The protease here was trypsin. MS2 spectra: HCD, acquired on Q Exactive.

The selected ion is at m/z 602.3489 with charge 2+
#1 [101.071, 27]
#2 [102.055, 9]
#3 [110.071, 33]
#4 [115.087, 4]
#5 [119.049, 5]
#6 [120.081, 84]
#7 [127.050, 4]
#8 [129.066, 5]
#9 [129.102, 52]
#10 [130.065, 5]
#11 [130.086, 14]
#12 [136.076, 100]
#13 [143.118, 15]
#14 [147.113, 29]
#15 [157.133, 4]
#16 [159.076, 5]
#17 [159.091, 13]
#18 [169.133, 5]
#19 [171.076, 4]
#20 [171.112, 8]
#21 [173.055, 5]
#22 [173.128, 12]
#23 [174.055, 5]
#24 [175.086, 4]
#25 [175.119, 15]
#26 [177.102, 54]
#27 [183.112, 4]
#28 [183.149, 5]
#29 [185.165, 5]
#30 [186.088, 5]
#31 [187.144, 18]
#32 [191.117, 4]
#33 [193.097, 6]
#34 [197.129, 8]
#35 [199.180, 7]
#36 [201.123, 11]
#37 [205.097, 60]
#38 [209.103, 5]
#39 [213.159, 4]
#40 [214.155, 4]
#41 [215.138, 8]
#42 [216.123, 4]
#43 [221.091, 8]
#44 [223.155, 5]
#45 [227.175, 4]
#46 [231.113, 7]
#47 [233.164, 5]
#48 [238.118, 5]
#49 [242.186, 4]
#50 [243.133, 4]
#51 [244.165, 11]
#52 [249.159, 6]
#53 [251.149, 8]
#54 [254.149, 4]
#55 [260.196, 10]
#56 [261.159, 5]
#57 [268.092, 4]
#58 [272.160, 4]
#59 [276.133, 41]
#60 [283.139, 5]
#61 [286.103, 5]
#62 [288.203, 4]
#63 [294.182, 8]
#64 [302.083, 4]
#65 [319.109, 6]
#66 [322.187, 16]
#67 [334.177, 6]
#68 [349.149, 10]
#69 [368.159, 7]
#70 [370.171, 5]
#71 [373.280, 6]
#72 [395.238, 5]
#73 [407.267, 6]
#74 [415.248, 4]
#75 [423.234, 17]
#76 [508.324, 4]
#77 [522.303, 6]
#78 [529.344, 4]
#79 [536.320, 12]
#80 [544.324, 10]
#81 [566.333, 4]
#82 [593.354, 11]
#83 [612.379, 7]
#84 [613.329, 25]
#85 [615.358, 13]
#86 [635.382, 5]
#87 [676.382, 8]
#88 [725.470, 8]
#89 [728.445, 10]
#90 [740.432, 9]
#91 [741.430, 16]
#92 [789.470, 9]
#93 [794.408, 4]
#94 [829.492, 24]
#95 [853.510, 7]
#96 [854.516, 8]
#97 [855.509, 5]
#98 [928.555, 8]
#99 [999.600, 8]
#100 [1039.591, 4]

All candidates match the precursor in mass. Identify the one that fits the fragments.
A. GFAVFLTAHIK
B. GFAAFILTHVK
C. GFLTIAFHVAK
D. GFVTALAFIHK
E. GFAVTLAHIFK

GFAVTLAHIFK, candidate E. The b and y ions that match come to 8 for A, 5 for B, 3 for C, 6 for D and 12 for E.

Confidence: 0.99
Peaks accounted for: 147.113 [y_1] | 294.182 [y_2] | 407.267 [y_3] | 544.324 [y_4] | 615.358 [y_5] | 728.445 [y_6] | 829.492 [y_7] | 415.248 [y_7(2+)] | 928.555 [y_8] | 999.600 [y_9] | 205.097 [b_2] | 276.133 [b_3] | 129.102 [y_1-18] | 130.086 [y_1-17] | 177.102 [a_2] | 254.149 [int(AVT-18)] | 272.160 [int(AVT)] | 322.187 [int(LAH)] | 423.234 [int(TLAH)] | 110.071 [imm(H)] | 120.081 [imm(F)]